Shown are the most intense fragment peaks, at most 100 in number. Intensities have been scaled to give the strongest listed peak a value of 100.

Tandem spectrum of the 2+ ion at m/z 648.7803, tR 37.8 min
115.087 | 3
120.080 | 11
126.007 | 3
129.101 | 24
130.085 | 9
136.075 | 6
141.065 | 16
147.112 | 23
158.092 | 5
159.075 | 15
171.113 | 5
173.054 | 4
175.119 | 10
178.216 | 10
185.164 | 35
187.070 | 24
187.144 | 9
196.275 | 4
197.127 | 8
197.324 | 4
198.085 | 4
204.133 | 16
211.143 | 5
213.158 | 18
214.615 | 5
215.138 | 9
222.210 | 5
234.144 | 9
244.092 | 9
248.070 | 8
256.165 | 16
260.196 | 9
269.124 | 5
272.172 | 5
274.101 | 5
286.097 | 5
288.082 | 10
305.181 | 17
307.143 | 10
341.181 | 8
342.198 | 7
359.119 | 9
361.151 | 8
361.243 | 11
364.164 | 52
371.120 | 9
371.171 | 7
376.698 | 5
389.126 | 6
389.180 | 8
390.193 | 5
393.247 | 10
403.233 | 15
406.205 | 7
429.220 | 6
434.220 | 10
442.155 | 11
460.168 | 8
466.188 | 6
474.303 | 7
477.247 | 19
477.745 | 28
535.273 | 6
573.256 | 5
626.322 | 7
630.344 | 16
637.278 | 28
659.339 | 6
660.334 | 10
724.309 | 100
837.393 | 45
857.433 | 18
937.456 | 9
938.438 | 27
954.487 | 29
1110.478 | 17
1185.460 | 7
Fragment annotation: {"y1-H2O": 129.10, "y1-NH3": 130.09, "y1": 147.11, "a2": 159.08, "int(DG)": 173.05, "b2": 187.07, "int(TL-CO)": 187.14, "int(TL-H2O)": 197.13, "y2": 204.13, "int(TL)": 215.14, "b3": 244.09, "int(SC(+57.02))": 248.07, "int(GDT)": 274.10, "int(DGD)": 288.08, "b4": 359.12, "int(LSC(+57.02))": 361.15, "y3": 364.16, "int(DGDT)": 389.13, "b5-H2O": 442.16, "b5": 460.17, "y4": 477.25, "b6": 573.26, "y5": 637.28, "y6": 724.31, "y7": 837.39, "y8": 938.44, "y10": 1110.48}
Candidate: ADGDTLSC(+57.02)IC(+57.02)GK
Match probability: 99%
PTMs: carbamidomethylation on C8 and carbamidomethylation on C10 | Calculated mass: 1295.5486 Da | Bond coverage: 10 of 11 | Source protein: Inositol 1,4,5-trisphosphate receptor-interacting protein (ITPRIP, Q8IWB1) | Protein positions: 248-259 | Organism: Homo sapiens

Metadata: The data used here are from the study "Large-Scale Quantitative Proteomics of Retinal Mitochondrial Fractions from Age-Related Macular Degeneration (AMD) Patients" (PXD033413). This one is from Homo sapiens. Sample conditions: material: retinal pigment epithelium, organelle-enriched fraction; clinical group: early AMD (Minnesota Grading System stage 2). Enzymatic digestion was performed using trypsin. These spectra were measured on Orbitrap Fusion Lumos.